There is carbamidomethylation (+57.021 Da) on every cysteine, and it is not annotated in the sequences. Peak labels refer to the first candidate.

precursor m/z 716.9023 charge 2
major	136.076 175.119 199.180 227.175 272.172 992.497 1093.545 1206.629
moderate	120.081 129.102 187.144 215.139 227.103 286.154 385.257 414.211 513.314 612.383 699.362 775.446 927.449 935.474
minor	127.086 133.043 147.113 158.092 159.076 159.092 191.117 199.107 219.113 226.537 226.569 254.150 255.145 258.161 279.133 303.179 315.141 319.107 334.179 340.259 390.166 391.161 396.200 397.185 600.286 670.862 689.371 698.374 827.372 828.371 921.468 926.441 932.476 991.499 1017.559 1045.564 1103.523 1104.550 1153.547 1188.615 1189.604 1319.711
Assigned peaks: 133.043 is imm(C(cam)); 136.076 is imm(Y); 158.092 is y1-NH3+; 159.076 is internal TG; 175.119 is y1+; 187.144 is internal LT-CO; 199.180 is a2+; 215.139 is internal LT; 227.175 is b2+; 255.145 is y2-NH3+; 272.172 is y2+; 319.107 is internal TGC; 340.259 is b3+; 385.257 is y3+; 513.314 is y4+; 612.383 is y5+; 775.446 is y6+; 935.474 is y7+; 992.497 is y8+; 1093.545 is y9+; 1188.615 is y10-H2O+; 1189.604 is y10-NH3+; 1206.629 is y10+; 1319.711 is y11+
Best hit: IILTGCYVQIPR - 0.99
Modified residues: only the fixed ones
Elemental formula: C65H109N17O17S
Calculated mass: 1431.7908 Da
Share of listed intensity explained: 72%
Bonds covered: 11 of 11
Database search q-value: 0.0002
Source protein: MiaB-like tRNA modifying enzyme (Ferpe_1078, H9UCE0)
Order not fixed by the main ion series: none

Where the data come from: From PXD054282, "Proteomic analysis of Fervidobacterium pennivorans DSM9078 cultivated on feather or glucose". Source organism: Fervidobacterium pennivorans DSM 9078. Recorded for this sample: strain: DSM 9078; genome: CP003260. The peptides result from digestion with trypsin. Data acquired on Orbitrap Exploris 480.